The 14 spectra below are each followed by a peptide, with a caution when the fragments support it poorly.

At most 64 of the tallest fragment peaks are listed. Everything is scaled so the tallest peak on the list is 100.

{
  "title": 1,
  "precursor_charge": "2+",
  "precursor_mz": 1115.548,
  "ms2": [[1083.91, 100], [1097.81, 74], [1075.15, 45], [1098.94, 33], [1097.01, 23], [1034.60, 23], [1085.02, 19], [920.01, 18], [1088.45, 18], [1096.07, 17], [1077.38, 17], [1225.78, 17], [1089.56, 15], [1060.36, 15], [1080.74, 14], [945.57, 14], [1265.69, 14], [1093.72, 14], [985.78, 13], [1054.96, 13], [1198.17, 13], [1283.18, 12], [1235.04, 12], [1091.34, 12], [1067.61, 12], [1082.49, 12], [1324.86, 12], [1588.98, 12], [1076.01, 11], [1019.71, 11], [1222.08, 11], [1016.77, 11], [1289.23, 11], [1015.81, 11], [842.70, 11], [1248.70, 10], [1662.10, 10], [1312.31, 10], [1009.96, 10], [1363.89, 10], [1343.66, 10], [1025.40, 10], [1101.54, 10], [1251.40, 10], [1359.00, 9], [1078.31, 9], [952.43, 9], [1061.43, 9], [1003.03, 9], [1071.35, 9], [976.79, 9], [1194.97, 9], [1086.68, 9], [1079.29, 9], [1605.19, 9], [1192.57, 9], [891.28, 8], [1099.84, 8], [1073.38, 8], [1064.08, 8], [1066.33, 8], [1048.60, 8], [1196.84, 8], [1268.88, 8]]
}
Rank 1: FLGHNGEINTLQGNLNWM(ox)R [0.90]
Cleavages seen: 3 of 18
Peak annotations: 1034.60 is y8 | 1248.70 is y10 | 1324.86 is b12

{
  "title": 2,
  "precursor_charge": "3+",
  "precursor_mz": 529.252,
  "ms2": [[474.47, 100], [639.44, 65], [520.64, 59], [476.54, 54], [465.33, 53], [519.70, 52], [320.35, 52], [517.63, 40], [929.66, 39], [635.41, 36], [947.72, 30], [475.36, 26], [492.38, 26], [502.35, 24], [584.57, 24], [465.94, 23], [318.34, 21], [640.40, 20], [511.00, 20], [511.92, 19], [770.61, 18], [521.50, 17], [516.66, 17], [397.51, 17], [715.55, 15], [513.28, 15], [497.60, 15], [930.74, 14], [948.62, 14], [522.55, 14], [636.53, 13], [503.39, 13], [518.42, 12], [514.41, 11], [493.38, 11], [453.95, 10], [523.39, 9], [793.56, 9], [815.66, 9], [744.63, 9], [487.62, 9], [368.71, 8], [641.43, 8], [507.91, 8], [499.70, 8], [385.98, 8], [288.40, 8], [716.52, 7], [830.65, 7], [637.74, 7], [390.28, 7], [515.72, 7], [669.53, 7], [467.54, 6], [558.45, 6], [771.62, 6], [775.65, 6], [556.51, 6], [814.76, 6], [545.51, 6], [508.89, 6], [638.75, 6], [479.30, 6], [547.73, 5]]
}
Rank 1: HGPSLM(ox)PGGTPEAYR [0.90]
Cleavages seen: 3 of 14
Peak annotations: 318.34 is y5²⁺ | 320.35 is b6²⁺ or y2-H2O | 368.71 is b7²⁺ or y6²⁺ | 397.51 is y7²⁺ or b8²⁺ | 474.47 is y9²⁺ | 476.54 is b10²⁺ | 492.38 is b5 | 493.38 is b5 isotope | 547.73 is y10²⁺ | 635.41 is y5 | 636.53 is y5 isotope | 639.44 is b6 | 640.40 is b6 isotope | 793.56 is y7 or b8 | 947.72 is y9 | 948.62 is y9 isotope

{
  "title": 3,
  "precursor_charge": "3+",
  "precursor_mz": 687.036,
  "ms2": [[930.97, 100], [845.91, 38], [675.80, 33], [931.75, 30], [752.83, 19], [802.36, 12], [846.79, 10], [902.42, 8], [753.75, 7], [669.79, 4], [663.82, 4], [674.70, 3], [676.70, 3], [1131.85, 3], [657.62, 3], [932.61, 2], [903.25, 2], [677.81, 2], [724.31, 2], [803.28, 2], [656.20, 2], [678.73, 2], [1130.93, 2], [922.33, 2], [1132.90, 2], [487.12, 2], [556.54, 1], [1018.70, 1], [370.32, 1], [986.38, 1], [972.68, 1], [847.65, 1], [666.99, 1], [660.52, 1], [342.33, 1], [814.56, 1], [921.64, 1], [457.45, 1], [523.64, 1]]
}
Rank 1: AQGLSVGSSLVEEDKIDLAK [0.90]
Cleavages seen: 5 of 19
Peak annotations: 724.31 is y13²⁺ | 752.83 is y14²⁺ | 802.36 is y7 or y15²⁺ | 845.91 is y16²⁺ | 902.42 is y17²⁺ | 930.97 is y18²⁺

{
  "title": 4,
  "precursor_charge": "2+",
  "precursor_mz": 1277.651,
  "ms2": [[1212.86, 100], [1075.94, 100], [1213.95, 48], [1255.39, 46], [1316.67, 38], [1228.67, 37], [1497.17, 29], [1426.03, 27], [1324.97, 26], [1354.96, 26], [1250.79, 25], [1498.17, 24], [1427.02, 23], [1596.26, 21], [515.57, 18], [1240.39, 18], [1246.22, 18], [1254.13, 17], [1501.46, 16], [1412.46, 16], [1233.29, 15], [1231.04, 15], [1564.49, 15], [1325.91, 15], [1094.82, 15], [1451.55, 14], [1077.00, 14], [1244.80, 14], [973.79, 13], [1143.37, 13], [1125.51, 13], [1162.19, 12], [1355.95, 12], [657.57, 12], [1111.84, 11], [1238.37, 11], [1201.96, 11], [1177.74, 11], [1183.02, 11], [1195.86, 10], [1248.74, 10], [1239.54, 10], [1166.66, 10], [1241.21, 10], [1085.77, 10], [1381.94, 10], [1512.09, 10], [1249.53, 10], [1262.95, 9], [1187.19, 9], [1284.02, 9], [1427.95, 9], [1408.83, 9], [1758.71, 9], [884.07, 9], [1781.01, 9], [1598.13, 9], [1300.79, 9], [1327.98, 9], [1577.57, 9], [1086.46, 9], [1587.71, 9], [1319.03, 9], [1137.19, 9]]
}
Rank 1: FASVPSGGAGGAVAAAAPAASSAAAAPEAAK [0.90]
Cleavages seen: 9 of 30
Peak annotations: 515.57 is y5 | 657.57 is y7 | 973.79 is y11 | 1075.94 is y27²⁺ | 1111.84 is b14-H2O | 1125.51 is y28²⁺ | 1195.86 is y14-NH3 | 1212.86 is y14 | 1213.95 is y14 isotope | 1284.02 is y15 | 1324.97 is b17-H2O | 1325.91 is b17-H2O isotope | 1354.96 is y16 | 1355.95 is y16 isotope | 1426.03 is y17 | 1427.02 is y17 isotope

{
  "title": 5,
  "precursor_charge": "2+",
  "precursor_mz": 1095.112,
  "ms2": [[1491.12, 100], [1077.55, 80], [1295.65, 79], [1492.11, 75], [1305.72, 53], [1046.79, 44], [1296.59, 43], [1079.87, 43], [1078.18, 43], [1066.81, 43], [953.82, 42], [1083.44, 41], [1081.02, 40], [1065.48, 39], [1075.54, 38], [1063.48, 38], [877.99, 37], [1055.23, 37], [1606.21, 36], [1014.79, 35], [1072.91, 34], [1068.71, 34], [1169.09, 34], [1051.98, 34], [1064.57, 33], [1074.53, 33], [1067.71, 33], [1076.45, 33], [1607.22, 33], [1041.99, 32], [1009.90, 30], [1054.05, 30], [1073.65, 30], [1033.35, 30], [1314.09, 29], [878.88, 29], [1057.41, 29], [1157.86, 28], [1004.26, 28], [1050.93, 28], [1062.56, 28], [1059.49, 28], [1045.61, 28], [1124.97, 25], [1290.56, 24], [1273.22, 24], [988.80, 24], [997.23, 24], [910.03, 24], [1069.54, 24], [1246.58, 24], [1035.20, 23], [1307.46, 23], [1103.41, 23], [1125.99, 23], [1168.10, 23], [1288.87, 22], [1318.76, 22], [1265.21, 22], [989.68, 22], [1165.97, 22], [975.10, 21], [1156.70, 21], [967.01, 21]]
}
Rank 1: SLGNVIDPLDVIHGITLDGLK [0.90]
Cleavages seen: 7 of 20
Peak annotations: 953.82 is y9 | 967.01 is y18²⁺ | 1051.98 is y20²⁺ | 1066.81 is y10 | 1067.71 is y10 isotope | 1165.97 is y11 | 1491.12 is y14 | 1492.11 is y14 isotope | 1606.21 is y15 | 1607.22 is y15 isotope

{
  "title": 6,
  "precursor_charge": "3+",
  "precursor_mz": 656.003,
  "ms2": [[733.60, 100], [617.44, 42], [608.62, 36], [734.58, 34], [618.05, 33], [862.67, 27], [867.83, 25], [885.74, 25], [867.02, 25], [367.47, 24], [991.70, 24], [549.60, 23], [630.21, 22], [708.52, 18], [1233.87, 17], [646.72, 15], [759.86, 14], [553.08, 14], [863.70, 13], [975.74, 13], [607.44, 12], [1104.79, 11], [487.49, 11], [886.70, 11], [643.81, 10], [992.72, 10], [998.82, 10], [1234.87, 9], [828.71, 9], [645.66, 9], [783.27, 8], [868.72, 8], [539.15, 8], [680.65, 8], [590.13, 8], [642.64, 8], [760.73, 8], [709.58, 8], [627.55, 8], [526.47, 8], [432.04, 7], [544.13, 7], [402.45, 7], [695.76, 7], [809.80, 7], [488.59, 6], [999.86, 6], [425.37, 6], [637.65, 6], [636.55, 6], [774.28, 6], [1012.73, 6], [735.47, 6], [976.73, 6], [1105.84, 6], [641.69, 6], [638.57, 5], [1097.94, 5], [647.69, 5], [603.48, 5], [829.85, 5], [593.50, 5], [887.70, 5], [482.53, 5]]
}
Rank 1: DKESFTPSVIEPSFGIGR [0.99]
Cleavages seen: 8 of 17
Peak annotations: 367.47 is y7²⁺ | 402.45 is y4 | 432.04 is y8²⁺ | 487.49 is b9-H2O²⁺ | 549.60 is y5 | 553.08 is b10²⁺ | 607.44 is b5 | 608.62 is b11-H2O²⁺ | 617.44 is b11²⁺ | 630.21 is y12²⁺ | 636.55 is y6 | 708.52 is b6 | 733.60 is y7 | 734.58 is y7 isotope | 783.27 is b14²⁺ | 862.67 is y8 | 863.70 is y8 isotope | 975.74 is y9 | 976.73 is y9 isotope | 991.70 is b9 | 992.72 is b9 isotope | 1104.79 is b10 | 1105.84 is b10 isotope | 1233.87 is b11 | 1234.87 is b11 isotope

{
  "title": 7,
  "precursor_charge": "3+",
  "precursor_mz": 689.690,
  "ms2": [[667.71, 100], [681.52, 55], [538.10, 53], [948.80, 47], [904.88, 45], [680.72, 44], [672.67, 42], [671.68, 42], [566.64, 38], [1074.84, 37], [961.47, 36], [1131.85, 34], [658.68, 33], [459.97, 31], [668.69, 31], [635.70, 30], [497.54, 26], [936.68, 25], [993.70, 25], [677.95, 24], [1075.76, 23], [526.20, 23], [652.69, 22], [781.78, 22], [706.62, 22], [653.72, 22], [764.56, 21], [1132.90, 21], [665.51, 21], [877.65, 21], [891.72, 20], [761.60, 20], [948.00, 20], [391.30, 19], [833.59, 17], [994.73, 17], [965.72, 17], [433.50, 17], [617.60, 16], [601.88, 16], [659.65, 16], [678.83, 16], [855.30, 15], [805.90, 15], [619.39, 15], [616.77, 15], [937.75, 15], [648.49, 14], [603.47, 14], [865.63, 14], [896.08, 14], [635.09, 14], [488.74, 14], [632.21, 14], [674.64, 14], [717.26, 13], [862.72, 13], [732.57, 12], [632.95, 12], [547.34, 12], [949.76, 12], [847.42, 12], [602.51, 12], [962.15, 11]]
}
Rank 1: HAGDLGNVTAGPDGVAEFVIK [0.99]
Cleavages seen: 14 of 20
Peak annotations: 433.50 is b9²⁺ | 459.97 is b10-H2O²⁺ | 497.54 is b11²⁺ | 538.10 is y10²⁺ | 566.64 is y11²⁺ | 603.47 is b13²⁺ | 617.60 is y5-H2O | 632.21 is b14²⁺ | 635.70 is y5 | 648.49 is b7-NH3 | 652.69 is y13²⁺ | 665.51 is b7 | 672.67 is b15-H2O²⁺ | 681.52 is b15²⁺ | 706.62 is y6 | 717.26 is b16²⁺ | 764.56 is b8 | 781.78 is b17²⁺ | 855.30 is b18²⁺ | 862.72 is y8 | 865.63 is b9 | 904.88 is b19²⁺ | 936.68 is b10 | 937.75 is b10 isotope | 961.47 is b20²⁺ | 965.72 is y20²⁺ | 993.70 is b11 | 994.73 is b11 isotope | 1074.84 is y10 | 1075.76 is y10 isotope | 1131.85 is y11 | 1132.90 is y11 isotope

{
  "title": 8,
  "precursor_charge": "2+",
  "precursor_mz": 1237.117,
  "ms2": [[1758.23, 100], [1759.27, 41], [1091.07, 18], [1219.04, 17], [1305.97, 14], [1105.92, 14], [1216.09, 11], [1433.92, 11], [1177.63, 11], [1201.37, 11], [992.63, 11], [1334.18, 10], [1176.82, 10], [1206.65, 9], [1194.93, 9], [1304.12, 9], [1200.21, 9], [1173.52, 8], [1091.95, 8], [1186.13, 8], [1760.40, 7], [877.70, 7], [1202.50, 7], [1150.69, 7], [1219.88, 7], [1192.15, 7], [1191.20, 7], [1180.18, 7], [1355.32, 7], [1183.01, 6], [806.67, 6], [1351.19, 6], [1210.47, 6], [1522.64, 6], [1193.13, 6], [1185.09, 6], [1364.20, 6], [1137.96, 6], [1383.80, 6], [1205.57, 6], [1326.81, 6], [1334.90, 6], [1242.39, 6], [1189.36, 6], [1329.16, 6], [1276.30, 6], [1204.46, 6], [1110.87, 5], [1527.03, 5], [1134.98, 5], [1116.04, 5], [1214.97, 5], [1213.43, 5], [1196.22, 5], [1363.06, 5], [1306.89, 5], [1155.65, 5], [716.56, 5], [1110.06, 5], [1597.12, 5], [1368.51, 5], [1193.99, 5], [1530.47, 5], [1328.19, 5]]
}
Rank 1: IESADSIPNLQSIIDASDGAMVAR [0.90]
Cleavages seen: 8 of 23
Peak annotations: 716.56 is b7 | 806.67 is y8 | 877.70 is y9 | 992.63 is y10 | 1105.92 is y11 | 1219.04 is y12 | 1219.88 is y12 isotope | 1305.97 is y13 | 1306.89 is y13 isotope | 1433.92 is y14 | 1597.12 is b15 | 1758.23 is y17 | 1759.27 is y17 isotope

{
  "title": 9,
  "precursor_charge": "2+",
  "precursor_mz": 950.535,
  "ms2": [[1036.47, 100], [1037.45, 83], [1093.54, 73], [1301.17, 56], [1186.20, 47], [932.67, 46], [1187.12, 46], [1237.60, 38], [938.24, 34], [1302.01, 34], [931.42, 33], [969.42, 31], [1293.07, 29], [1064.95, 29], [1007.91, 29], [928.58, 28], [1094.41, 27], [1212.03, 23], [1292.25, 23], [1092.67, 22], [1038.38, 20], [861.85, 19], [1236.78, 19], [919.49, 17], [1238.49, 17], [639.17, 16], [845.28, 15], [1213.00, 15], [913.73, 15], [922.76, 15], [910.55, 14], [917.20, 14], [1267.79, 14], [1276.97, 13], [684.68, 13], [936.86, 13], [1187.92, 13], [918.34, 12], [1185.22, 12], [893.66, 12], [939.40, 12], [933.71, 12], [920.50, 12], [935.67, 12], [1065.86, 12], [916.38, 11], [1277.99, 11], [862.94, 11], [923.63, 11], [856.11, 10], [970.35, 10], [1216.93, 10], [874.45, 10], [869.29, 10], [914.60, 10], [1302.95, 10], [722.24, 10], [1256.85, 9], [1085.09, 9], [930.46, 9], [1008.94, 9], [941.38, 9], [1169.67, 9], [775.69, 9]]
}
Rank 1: VMSEEIFGPILPIISVR [0.90]
Cleavages seen: 4 of 16
Peak annotations: 684.68 is y6 | 893.66 is b8 | 1007.91 is y9 | 1008.94 is y9 isotope | 1064.95 is y10 | 1065.86 is y10 isotope | 1212.03 is y11 | 1213.00 is y11 isotope | 1216.93 is b11

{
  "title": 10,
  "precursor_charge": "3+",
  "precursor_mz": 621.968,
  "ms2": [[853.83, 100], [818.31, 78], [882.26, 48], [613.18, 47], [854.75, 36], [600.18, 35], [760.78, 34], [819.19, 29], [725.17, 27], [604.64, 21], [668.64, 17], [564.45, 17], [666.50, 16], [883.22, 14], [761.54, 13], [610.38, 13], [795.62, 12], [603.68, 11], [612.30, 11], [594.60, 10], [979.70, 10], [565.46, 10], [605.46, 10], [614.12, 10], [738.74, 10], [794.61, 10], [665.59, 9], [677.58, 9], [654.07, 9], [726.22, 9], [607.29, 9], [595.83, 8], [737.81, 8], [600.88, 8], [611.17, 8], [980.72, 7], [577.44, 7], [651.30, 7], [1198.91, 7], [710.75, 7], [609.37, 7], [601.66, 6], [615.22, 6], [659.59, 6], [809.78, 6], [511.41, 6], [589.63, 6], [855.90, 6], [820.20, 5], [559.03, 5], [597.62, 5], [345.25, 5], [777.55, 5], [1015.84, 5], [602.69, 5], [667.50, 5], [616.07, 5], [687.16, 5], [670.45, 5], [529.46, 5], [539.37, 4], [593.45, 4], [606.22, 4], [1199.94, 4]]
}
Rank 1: TGADAIHPGYGFLSENSK [0.99]
Cleavages seen: 9 of 17
Peak annotations: 345.25 is b4 | 564.45 is y5 | 594.60 is b12²⁺ | 600.18 is y11²⁺ | 666.50 is b7 | 667.50 is b7 isotope | 668.64 is y12²⁺ | 677.58 is y6 | 725.17 is y13²⁺ | 760.78 is y14²⁺ | 818.31 is y15²⁺ | 853.83 is y16²⁺ | 882.26 is y17²⁺

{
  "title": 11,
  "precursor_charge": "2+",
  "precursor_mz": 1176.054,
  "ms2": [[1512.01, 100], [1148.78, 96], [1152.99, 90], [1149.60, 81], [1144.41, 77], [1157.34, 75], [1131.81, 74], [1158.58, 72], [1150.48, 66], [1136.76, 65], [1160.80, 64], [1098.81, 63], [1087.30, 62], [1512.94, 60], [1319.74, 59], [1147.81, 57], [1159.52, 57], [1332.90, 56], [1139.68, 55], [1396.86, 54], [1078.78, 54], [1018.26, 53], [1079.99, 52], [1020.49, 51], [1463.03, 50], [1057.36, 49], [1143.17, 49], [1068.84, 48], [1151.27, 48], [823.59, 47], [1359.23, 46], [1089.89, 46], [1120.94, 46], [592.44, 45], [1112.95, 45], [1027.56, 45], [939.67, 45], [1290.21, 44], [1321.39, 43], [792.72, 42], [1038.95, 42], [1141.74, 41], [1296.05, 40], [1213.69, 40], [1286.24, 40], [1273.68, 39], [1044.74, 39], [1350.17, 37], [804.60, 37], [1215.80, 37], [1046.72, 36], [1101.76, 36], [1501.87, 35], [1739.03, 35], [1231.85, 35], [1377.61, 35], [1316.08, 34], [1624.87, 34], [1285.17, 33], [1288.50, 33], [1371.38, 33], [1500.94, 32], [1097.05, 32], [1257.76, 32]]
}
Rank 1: AVLLSENIDTDLQM(ox)EADTSNR [0.90]
Cleavages seen: 2 of 20
Peak annotations: 592.44 is y5 | 1624.87 is y14

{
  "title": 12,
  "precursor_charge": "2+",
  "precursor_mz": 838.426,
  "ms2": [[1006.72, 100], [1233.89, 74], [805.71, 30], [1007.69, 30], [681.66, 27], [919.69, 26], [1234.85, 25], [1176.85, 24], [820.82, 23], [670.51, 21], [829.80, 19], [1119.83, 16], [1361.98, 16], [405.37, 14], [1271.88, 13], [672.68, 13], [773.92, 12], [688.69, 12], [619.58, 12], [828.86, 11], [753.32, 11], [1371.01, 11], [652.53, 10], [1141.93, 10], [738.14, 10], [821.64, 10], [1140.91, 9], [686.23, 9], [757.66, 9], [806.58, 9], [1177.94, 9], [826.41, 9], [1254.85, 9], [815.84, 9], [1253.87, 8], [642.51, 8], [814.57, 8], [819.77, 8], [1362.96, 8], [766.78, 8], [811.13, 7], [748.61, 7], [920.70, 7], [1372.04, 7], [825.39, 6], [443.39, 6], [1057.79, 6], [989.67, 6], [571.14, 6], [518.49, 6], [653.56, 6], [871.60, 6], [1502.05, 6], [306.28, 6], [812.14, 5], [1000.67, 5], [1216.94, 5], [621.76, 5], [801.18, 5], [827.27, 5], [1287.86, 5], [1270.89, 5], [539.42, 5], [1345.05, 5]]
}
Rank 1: SGGIQGGISNGETIVMR [0.99]
Cleavages seen: 15 of 16
Peak annotations: 306.28 is y2 | 405.37 is y3 | 443.39 is b5 | 518.49 is y4 | 539.42 is b7-H2O | 619.58 is y5 | 652.53 is b8-H2O | 670.51 is b8 | 672.68 is y13-H2O²⁺ | 681.66 is y13²⁺ | 738.14 is y14²⁺ | 748.61 is y6 | 757.66 is b9 | 766.78 is y15²⁺ | 805.71 is y7 | 806.58 is y7 isotope | 829.80 is prec-H2O²⁺ | 871.60 is b10 | 919.69 is y8 | 920.70 is y8 isotope | 989.67 is y9-NH3 | 1006.72 is y9 | 1007.69 is y9 isotope | 1057.79 is b12 | 1119.83 is y10 | 1176.85 is y11 | 1177.94 is y11 isotope | 1216.94 is y12-NH3 | 1233.89 is y12 | 1234.85 is y12 isotope | 1253.87 is b14-H2O | 1254.85 is b14-NH3 | 1271.88 is b14 | 1361.98 is y13 | 1362.96 is y13 isotope | 1371.01 is b15 | 1372.04 is b15 isotope | 1502.05 is b16

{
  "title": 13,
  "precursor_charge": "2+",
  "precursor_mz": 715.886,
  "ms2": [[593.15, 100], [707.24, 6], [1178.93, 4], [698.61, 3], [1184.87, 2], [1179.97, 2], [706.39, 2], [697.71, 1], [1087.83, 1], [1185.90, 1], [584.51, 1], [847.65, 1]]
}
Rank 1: DHPELAALPATPAK [0.60]
Peak annotations: 584.51 is y6 | 707.24 is prec-H2O²⁺ | 847.65 is b8 | 1178.93 is y12 | 1179.97 is y12 isotope

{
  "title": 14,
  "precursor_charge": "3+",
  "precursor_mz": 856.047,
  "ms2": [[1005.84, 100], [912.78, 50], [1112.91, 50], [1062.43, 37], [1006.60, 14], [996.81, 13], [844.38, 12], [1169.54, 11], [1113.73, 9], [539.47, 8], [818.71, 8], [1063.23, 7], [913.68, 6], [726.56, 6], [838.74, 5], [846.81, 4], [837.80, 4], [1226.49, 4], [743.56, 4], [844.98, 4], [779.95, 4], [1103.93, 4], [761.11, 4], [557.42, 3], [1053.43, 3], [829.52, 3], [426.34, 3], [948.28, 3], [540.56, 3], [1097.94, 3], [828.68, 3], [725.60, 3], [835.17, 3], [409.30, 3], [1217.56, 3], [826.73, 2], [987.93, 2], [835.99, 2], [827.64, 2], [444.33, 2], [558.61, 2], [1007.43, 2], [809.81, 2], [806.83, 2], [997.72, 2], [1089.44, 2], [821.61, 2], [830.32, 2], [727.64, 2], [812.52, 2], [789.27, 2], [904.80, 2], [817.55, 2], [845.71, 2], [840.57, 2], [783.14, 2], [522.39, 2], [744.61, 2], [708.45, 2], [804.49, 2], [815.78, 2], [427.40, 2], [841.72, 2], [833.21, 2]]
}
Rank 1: DNLTLWTSDM(ox)QEEGAGEGKDEKP [0.99]
Cleavages seen: 6 of 22
Peak annotations: 426.34 is b4-H2O | 444.33 is b4 | 539.47 is b5-H2O | 540.56 is b5-H2O isotope | 557.42 is b5 | 743.56 is b6 | 744.61 is b6 isotope | 761.11 is y14²⁺ | 844.38 is b7 | 912.78 is y17²⁺ | 996.81 is y18-H2O²⁺ | 1005.84 is y18²⁺ | 1062.43 is y19²⁺ | 1112.91 is y20²⁺

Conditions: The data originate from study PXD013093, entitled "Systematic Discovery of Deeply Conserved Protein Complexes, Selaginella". Sample species: Selaginella moellendorffii. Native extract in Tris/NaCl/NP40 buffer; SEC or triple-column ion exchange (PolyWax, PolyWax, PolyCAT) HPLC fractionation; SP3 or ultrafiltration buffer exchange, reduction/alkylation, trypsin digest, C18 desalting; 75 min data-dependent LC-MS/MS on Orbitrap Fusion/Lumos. The protease here was trypsin. Data acquired on Orbitrap Fusion Lumos. Expect fragment mass errors of up to 0.5 m/z.